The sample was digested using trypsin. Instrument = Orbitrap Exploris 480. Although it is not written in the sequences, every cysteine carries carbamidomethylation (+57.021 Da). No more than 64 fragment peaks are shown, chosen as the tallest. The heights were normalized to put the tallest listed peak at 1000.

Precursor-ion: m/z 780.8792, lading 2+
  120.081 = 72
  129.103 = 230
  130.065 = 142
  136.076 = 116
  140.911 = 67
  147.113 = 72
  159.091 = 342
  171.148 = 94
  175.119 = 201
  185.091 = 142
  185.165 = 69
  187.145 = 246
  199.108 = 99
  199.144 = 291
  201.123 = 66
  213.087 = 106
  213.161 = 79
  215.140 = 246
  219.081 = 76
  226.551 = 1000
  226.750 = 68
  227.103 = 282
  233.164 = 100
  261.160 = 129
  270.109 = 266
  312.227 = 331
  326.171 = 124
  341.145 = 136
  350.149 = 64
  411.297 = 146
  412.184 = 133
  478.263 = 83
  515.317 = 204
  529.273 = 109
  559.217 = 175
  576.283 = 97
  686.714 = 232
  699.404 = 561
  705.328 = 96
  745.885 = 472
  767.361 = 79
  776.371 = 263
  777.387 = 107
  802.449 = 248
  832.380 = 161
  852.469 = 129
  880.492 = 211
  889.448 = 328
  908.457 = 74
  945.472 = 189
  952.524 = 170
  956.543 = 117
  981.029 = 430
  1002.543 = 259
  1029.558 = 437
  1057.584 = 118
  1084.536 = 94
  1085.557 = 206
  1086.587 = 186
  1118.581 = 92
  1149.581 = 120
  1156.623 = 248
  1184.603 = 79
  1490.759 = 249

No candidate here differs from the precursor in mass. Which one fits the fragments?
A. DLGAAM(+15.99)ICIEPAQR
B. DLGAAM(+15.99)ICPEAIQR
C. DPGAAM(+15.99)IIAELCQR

Answer: C
Tally of matched b and y ions: 1 for A, 1 for B and 12 for C.

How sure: 0.99
Fragment matches:
- y1, 175.119
- a2, 185.091
- b2, 213.087
- b3, 270.109
- b4, 341.145
- b5, 412.184
- b6, 559.217
- y4, 576.283
- y5, 705.328
- y6, 776.371
- y7, 889.448
- y8, 1002.543
- y9, 1149.581
Probably mixed in: VVIVIPEVPGFAGQVKDETSVR (3+, m/z 780.44): b2 199.144, b3 312.227, b4 411.297, y10 1118.581, y14 1490.759